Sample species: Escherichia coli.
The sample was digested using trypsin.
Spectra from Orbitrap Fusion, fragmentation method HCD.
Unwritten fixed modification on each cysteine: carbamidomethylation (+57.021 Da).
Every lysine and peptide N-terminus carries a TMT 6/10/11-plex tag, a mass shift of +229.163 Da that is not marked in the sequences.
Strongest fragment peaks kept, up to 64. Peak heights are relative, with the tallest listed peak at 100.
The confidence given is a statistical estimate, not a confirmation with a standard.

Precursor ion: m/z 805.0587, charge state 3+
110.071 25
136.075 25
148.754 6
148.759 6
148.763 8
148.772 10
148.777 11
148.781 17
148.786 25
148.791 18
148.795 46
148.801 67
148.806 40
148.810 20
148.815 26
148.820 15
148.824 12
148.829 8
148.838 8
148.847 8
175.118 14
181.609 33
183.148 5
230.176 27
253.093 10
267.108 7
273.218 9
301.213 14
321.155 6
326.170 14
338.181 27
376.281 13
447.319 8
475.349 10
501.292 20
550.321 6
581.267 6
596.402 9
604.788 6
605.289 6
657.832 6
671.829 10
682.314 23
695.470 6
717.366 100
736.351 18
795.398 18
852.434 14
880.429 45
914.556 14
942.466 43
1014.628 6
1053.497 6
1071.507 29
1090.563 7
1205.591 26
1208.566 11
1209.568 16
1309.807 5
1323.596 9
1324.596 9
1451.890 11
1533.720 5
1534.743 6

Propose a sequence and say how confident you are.
- GVDTDYPLDHEFITGGEYR [0.99]

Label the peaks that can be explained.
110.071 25 Imm-H
136.075 25 Imm-Y
148.754 6 unassigned
148.759 6 unassigned
148.763 8 unassigned
148.772 10 unassigned
148.777 11 unassigned
148.781 17 unassigned
148.786 25 unassigned
148.791 18 unassigned
148.795 46 unassigned
148.801 67 unassigned
148.806 40 unassigned
148.810 20 unassigned
148.815 26 unassigned
148.820 15 unassigned
148.824 12 unassigned
148.829 8 unassigned
148.838 8 unassigned
148.847 8 unassigned
175.118 14 y(1)
181.609 33 unassigned
183.148 5 unassigned
230.176 27 unassigned
253.093 10 internal DH
267.108 7 internal HE
273.218 9 unassigned
301.213 14 unassigned
321.155 6 y(2)-NH3
326.170 14 internal PLD
338.181 27 y(2)
376.281 13 unassigned
447.319 8 unassigned
475.349 10 unassigned
501.292 20 b(3)
550.321 6 unassigned
581.267 6 y(5)
596.402 9 unassigned
604.788 6 y(10)^2
605.289 6 y(10)^2 M+1
657.832 6 unassigned
671.829 10 b(10)^2
682.314 23 y(6)
695.470 6 unassigned
717.366 100 b(5)
736.351 18 b(11)^2
795.398 18 y(7)
852.434 14 a(6)
880.429 45 b(6)
914.556 14 unassigned
942.466 43 y(8)
1014.628 6 unassigned
1053.497 6 y(9)-H2O
1071.507 29 y(9)
1090.563 7 b(8)
1205.591 26 b(9)
1208.566 11 y(10)
1209.568 16 y(10) M+1
1309.807 5 unassigned
1323.596 9 y(11)
1324.596 9 y(11) M+1
1451.890 11 unassigned
1533.720 5 y(13)
1534.743 6 unassigned

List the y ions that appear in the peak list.
y1, y2, y5, y6, y7, y8, y9, y10, y11 and y13.

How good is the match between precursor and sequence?
The expected m/z is 805.0552, making the error +4.4 ppm.

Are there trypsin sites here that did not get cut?
None.

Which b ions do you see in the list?
b3, b5, b6, b8, b9, b10 and b11.